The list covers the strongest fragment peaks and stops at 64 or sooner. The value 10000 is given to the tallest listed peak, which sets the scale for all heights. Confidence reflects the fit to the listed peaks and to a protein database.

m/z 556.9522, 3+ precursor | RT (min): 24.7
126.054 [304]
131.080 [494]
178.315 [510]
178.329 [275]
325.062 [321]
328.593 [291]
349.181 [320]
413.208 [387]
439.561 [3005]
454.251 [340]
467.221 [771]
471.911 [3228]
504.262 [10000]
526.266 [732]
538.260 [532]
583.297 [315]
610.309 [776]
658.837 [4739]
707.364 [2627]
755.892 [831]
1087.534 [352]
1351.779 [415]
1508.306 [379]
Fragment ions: 454.251 = y4; 526.266 = y10(2+); 610.309 = y12(2+) +PA; 658.837 = y13(2+) +P; 707.364 = y14(2+) +P; 471.911 = y14(3+); 755.892 = y15(2+) +P; 504.262 = y15(3+); 1087.534 = b12; 131.080 = a2
Plausible peptides:
1. SAPPPPAPTAAEQHAAR [0.90]
Modifications: none
Formula: C72H113N23O23
Intensity explained: 76%
Cleavages seen: 7 of 16
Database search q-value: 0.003
Cleavage: one end was not made by the enzyme
Stretches of unproven order: S1-A2, P6-A7, P8-E12, H14-R17

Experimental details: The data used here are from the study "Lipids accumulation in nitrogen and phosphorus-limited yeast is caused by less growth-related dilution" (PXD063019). The study covers Yarrowia lipolytica and Rhodotorula toruloides. Conditions of this sample: strain: IFO0880; material: cells; method: label-free data-dependent acquisition, Orbitrap Fusion Lumos. The protease here was trypsin. Note that fragmentation was by HCD.